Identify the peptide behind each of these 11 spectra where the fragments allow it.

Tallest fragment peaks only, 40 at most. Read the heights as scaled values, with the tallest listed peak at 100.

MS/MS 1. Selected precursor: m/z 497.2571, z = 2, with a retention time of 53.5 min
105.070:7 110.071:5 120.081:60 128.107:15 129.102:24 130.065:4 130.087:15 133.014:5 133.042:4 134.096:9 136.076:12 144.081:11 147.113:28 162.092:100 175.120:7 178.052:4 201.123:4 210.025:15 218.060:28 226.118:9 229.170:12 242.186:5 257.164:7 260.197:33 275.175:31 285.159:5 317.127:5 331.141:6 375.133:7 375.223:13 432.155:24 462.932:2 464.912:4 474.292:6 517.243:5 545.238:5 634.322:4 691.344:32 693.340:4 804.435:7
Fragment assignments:
y1 147.113
y2 260.197
y3 375.223
y4 474.292
y5 634.322
y6 691.344
y7 804.435
y1-H2O 129.102
y1-NH3 130.087
y2-H2O 242.186
b2-H2O 285.159
a1 162.092
a2 275.175
internal GC[+57.0215] 218.060
internal GC[+57.0215]V 317.127
internal LGC[+57.0215] 331.141
internal C[+57.0215]VD 375.133
internal GC[+57.0215]VD 432.155
imm(F) 120.081
imm(C(cam)) 133.042
Proposed peptides:
- [+42.0106]-FLGC[+57.0215]VDIK, probability 0.99

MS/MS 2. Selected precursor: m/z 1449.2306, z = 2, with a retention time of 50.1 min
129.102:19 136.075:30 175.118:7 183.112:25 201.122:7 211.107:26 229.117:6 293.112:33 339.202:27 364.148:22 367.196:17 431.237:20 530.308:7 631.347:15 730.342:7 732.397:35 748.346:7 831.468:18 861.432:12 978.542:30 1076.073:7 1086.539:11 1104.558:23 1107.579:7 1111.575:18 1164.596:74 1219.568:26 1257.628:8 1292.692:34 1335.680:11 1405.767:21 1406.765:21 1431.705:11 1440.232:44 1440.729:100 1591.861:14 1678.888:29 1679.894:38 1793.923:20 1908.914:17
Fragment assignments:
y1 175.118
y3 431.237
y4 530.308
y5 631.347
y6 732.397
y7 831.468
y8 978.542
y9 1107.579
y10 1164.596
y11 1292.692
y12 1405.767
y13 1591.861
y14 1678.888
y15 1793.923
y16 1908.914
b2 229.117
b7 748.346
b8 861.432
b10 1104.558
b11 1219.568
b2-H2O 211.107
b4-H2O 367.196
b7-H2O 730.342
b10-H2O 1086.539
a2 201.122
parent-H2O++ 1440.232
parent-NH3++ 1440.729
internal YE 293.112
internal YEA 364.148
imm(Y) 136.075
y12 M+1 1406.765
y14 M+1 1679.894
Proposed peptides:
- EVGVYEALKDDSWLKGEFVTTVQQR, probability 0.99

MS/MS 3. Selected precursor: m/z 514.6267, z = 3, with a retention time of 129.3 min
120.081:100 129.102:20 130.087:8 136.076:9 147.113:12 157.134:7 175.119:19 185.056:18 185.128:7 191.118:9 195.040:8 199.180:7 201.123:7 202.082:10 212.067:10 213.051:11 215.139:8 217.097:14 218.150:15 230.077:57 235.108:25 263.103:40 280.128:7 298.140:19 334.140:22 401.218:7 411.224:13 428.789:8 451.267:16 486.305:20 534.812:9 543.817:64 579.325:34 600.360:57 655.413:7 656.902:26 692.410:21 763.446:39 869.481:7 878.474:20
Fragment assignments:
y1 147.113
y2 218.150
y7++ 428.789
y8++ 486.305
y9++ 543.817
y10++ 600.360
y11++ 656.902
b2 230.077
y1-H2O 129.102
y1-NH3 130.087
y2-NH3 201.123
y9-H2O++ 534.812
b2-H2O 212.067
b2-NH3 213.051
a2 202.082
Proposed peptides:
- DNLLDDLQRLKAK, probability 0.99

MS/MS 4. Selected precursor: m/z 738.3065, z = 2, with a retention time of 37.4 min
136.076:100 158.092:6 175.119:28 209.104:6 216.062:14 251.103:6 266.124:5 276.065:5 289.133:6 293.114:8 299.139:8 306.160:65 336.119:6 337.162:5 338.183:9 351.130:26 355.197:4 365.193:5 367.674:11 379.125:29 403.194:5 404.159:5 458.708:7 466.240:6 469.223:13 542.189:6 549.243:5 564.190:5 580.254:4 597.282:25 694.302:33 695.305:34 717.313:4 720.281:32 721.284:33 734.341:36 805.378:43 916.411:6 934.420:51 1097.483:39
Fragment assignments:
y1 175.119
y2 338.183
y3 469.223
y4 597.282
y5 734.341
y5++ 367.674
y6 805.378
y6++ 403.194
y7 934.420
y8 1097.483
y8++ 549.243
b2 216.062
b3 379.125
b4 542.189
y1-NH3 158.092
y4-NH3 580.254
y5-NH3 717.313
y7-H2O 916.411
y7-H2O++ 458.708
a3 351.130
internal AH 209.104
internal HQ 266.124
internal YE 293.114
internal AHQ 337.162
imm(Y) 136.076
Proposed peptides:
- [+43.0058]-GDYYEAHQMYR, probability 0.99

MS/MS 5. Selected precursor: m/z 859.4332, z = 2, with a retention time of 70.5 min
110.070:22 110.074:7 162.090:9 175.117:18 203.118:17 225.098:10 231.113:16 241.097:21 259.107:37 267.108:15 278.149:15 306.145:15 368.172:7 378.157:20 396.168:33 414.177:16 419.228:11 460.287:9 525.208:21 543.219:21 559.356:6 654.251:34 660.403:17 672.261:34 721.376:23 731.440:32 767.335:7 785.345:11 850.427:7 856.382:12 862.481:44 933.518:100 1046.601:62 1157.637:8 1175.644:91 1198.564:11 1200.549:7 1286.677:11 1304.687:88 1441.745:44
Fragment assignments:
y1 175.117
y4 460.287
y5 559.356
y6 660.403
y7 731.440
y8 862.481
y9 933.518
y10 1046.601
y11 1175.644
y12 1304.687
y13 1441.745
y13++ 721.376
b3 414.177
b4 543.219
b5 672.261
b6 785.345
b7 856.382
y11-H2O 1157.637
y12-H2O 1286.677
b2-H2O 259.107
b3-H2O 396.168
b4-H2O 525.208
b5-H2O 654.251
b6-H2O 767.335
a1 162.090
parent-H2O++ 850.427
internal SH 225.098
internal HE 267.108
imm(H) 110.070
Proposed peptides:
- [+42.0106]-FSHEEIAMATVTALR, probability 0.99

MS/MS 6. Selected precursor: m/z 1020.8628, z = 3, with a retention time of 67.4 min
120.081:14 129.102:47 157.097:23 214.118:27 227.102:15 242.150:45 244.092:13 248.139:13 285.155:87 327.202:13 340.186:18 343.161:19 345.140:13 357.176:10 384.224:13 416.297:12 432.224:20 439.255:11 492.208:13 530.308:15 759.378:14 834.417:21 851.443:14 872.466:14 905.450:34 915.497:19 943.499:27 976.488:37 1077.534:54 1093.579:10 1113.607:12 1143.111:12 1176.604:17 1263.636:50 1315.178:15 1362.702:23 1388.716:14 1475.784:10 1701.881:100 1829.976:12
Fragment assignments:
y3 416.297
y6 834.417
y7 905.450
y8 976.488
y9 1077.534
y10 1176.604
y11 1263.636
y12 1362.702
y13 1475.784
y15 1701.881
y15++ 851.443
y16 1829.976
y16++ 915.497
y19++ 1093.579
y20++ 1143.111
y23++ 1315.178
y24++ 1388.716
b1 157.097
b2 285.155
b3 432.224
a1 129.102
internal PE 227.102
internal EN 244.092
internal PEI 340.186
internal VEN 343.161
internal SEQ 345.140
internal EQV 357.176
internal PEIV 439.255
internal QFSE 492.208
imm(F) 120.081
Proposed peptides:
- [+43.0058]-LQFSEQVENIKPEIVSVTAAC[+57.0215]EELRK, probability 0.99

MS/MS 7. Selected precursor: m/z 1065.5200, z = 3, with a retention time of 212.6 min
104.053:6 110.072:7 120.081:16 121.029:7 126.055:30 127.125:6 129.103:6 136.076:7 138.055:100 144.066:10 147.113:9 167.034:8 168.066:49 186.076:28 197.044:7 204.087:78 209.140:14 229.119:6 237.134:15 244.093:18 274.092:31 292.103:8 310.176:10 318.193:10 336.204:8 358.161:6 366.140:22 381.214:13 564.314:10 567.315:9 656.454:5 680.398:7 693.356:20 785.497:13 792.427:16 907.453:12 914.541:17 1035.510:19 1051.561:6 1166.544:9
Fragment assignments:
y1 147.113
y2 310.176
y3 381.214
y5 567.315
y6 680.398
y9 1051.561
b2 237.134
b3 336.204
b5 564.314
b6 693.356
b7 792.427
b8 907.453
b9 1035.510
b10 1166.544
y1-H2O 129.103
b3-H2O 318.193
a2 209.140
internal LDE 358.161
imm(M) 104.053
imm(H) 110.072
imm(F) 120.081
imm(Y) 136.076
Proposed peptides:
- HVVLDEVDQMLDMGFADQVEEILSVAYK selected as M+1, probability 0.90

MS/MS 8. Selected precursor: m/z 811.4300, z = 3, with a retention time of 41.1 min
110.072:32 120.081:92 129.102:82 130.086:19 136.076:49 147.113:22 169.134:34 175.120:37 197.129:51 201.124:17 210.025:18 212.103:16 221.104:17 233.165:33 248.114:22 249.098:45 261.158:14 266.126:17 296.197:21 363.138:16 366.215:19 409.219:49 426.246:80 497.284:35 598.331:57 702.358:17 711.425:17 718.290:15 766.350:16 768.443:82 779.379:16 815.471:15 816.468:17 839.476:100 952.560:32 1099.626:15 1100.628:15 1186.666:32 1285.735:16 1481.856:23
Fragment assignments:
y1 175.120
y4 426.246
y5 497.284
y6 598.331
y7 711.425
y8 768.443
y9 839.476
y10 952.560
y11 1099.626
y12 1186.666
y13 1285.735
y15 1481.856
b2 266.126
y4-NH3 409.219
b2-H2O 248.114
b2-NH3 249.098
b3-NH3 363.138
b7-H2O 718.290
internal PV-CO 169.134
internal PV 197.129
internal FI-CO 233.165
internal FI 261.158
internal PVV 296.197
imm(H) 110.072
imm(F) 120.081
y11 M+1 1100.628
Proposed peptides:
- QHNSGPN[+0.9840]SKPVVSFIAGLTAPPGR, probability 0.45
- QHN[+0.9840]SGPNSKPVVSFIAGLTAPPGR, probability 0.30
- QHNSGPNSKPVVSFIAGLTAPPGR selected as M+1, probability 0.15

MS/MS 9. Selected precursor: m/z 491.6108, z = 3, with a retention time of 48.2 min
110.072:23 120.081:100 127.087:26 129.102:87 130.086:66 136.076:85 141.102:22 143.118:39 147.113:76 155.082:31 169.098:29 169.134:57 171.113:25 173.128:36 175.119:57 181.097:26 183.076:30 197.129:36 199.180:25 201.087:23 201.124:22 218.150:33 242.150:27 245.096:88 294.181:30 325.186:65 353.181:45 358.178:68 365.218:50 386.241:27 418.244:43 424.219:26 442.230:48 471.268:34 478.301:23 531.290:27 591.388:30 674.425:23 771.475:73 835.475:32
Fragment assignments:
y1 147.113
y2 218.150
y3 365.218
y4 478.301
y5 591.388
y7 835.475
y7++ 418.244
b2 201.087
b5 442.230
y1-H2O 129.102
y1-NH3 130.086
y2-NH3 201.124
y6-CH4SO 674.425
y7-CH4SO 771.475
y7-CH4SO++ 386.241
b2-H2O 183.076
b4-H2O 353.181
b5-H2O 424.219
internal AGL 242.150
internal PVP 294.181
internal PM[+15.9949]I 358.178
imm(F) 120.081
Proposed peptides:
- EAGLAPVPM[+15.9949]IIFAK, probability 0.99

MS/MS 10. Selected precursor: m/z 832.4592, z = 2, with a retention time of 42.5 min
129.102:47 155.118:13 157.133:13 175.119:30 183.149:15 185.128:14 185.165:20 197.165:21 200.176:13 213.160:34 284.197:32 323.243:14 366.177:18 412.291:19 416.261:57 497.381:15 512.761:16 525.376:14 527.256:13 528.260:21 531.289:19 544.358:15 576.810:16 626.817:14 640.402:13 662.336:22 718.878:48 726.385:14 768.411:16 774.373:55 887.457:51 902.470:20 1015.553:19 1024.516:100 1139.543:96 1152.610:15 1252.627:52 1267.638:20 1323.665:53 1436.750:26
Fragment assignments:
y1 175.119
y3 416.261
y4 531.289
y6 774.373
y7 887.457
y8 1024.516
y8++ 512.761
y9 1139.543
y10 1252.627
y10++ 626.817
y11 1323.665
y11++ 662.336
y12 1436.750
y12++ 718.878
y13++ 768.411
b4 412.291
b5 525.376
b6 640.402
b3-H2O 323.243
a2 200.176
a5 497.381
internal LA-CO 157.133
internal LA 185.128
internal VL-CO 185.165
internal VL 213.160
internal VLA 284.197
internal IDH 366.177
Proposed peptides:
- KVLAIDHLNEDQLR, probability 0.99

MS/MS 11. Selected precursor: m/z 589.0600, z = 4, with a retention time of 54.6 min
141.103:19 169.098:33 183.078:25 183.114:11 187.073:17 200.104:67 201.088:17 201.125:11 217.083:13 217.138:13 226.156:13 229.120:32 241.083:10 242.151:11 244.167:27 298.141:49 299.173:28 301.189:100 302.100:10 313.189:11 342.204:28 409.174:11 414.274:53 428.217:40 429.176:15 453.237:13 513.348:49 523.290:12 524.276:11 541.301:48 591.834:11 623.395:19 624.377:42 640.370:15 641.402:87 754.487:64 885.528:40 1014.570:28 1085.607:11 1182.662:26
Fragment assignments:
y2 244.167
y3 301.189
y4 414.274
y5 513.348
y6 641.402
y7 754.487
y8 885.528
y9 1014.570
y10 1085.607
y11 1182.662
y11++ 591.834
b2 200.104
b3 299.173
b4 428.217
b5 541.301
b6 640.370
y2-H2O 226.156
y6-NH3 624.377
b2-NH3 183.078
b5-H2O 523.290
b5-NH3 524.276
internal PA-CO 141.103
internal PA 169.098
internal VT-H2O 183.114
internal GE 187.073
internal AE 201.088
internal VT 201.125
internal TD 217.083
internal VE 229.120
internal IQ 242.151
internal EPA 298.141
internal DGE 302.100
internal VEI 342.204
Proposed peptides:
- AQVEIVTDGEEPAEMIQVLGPK, probability 0.99

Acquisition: The sample was obtained from Homo sapiens. The digesting enzyme was trypsin. Precursors were fragmented using HCD.